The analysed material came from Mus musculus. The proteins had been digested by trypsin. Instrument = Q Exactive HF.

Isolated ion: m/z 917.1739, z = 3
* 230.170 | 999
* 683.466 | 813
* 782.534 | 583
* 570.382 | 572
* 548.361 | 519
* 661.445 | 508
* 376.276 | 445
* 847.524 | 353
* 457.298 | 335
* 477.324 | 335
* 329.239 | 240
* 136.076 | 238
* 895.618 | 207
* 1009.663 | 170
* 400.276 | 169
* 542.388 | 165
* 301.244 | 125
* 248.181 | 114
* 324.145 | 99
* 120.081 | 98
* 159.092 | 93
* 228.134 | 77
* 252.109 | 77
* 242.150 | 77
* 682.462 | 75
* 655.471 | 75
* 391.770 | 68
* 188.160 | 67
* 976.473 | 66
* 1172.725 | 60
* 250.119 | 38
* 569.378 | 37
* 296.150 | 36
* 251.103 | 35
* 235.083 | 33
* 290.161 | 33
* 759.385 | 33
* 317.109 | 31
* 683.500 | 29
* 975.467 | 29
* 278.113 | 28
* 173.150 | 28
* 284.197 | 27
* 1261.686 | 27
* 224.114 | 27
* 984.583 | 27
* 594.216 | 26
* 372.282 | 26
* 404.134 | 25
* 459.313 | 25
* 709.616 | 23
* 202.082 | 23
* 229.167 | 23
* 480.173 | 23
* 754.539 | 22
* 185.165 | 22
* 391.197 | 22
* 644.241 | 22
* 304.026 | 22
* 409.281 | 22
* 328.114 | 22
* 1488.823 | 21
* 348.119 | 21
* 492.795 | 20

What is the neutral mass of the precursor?
2748.500 Da, found by subtracting 1.00728 from the m/z and multiplying the difference by 3.

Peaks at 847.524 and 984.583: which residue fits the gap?
The difference is 137.059, which corresponds to histidine (H), residue mass 137.059.

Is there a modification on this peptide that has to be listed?
Yes, specifically a TMT 6/10/11-plex tag on the N-terminus and a TMT 6/10/11-plex tag on K20.

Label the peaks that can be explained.
y1 376.276
y2 477.324
y3 548.361
y4 661.445
y5 847.524
y6 984.583
y6(2+) 492.795
y8 1261.686
b1 329.239
b2 400.276
b3 457.298
b4 570.382
b5 683.466
b6 782.534
b7 895.618
b8 1009.663
b9 1172.725
b12 1488.823
y2-H2O 459.313
a1 301.244
a2 372.282
a4 542.388
a5 655.471
a6 754.539
int. SN 202.082
int. NH-CO 224.114
int. LN 228.134
int. AGL 242.150
int. NY-CO 250.119
int. YS 251.103
int. NH 252.109
int. NY 278.113
int. GLL 284.197
int. HW-CO 296.150
int. SND 317.109
int. HW 324.145
int. LNY 391.197
int. YSND 480.173
immonium Y 136.076
immonium W 159.092
whole tag 230.170

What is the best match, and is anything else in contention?
(+229.16)-VAGLLVLNYSNDYNHWLATK(+229.16) (0.99)

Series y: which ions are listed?
y1, y2, y3, y4, y5, y6 and y8.

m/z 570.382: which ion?
That peak, m/z 570.382, is b4: the first 4 residues (VAGL), charge 1+.

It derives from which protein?
Carbamoyl-phosphate synthase [ammonia], mitochondrial (Cps1, Q8C196), residues 128 to 147.